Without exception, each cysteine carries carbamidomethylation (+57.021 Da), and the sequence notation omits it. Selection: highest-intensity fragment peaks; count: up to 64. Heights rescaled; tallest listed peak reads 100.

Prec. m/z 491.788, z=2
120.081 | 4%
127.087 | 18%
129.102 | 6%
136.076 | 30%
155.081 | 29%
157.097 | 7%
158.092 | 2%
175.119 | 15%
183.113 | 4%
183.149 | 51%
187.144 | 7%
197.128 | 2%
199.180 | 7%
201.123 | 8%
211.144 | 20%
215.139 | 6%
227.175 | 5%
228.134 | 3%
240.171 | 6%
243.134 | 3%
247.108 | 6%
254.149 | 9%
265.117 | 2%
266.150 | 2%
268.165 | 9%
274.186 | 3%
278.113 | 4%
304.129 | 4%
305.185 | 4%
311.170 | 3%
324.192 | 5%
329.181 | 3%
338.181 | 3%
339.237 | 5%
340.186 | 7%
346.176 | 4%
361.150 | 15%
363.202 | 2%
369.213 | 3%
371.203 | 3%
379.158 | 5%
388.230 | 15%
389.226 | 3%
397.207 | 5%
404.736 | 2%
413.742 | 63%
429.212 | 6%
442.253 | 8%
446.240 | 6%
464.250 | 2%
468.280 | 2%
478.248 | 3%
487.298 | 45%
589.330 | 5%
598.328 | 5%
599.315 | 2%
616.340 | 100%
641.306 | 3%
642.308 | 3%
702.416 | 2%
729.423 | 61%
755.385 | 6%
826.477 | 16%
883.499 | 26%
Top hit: VGPLEVNVR
Match confidence: very high, 99%
PTMs: none
Share of listed intensity explained: 74%
Peak labels: 175.119 is y1, 274.186 is y2, 388.230 is y3, 487.298 is y4, 616.340 is y5, 729.423 is y6, 826.477 is y7, 413.742 is y7++, 883.499 is y8, 442.253 is y8++, 157.097 is b2, 254.149 is b3, 158.092 is y1-NH3, 371.203 is y3-NH3, 598.328 is y5-H2O, 599.315 is y5-NH3, 404.736 is y7-H2O++, 129.102 is a2, 127.087 is int. GP-CO, 155.081 is int. GP, 183.149 is int. PL-CO, 211.144 is int. PL, 215.139 is int. LE-CO, 243.134 is int. LE, 268.165 is int. GPL, 340.186 is int. PLE, 397.207 is int. GPLE

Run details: The specimen is from Homo sapiens. Sample details: material: urine; clinical group: healthy; extract: protein fraction (ultrafiltration retentate, digested); fraction: fraction 3-5; method: LC-MS/MS, Q Exactive. Fragmentation mode: HCD.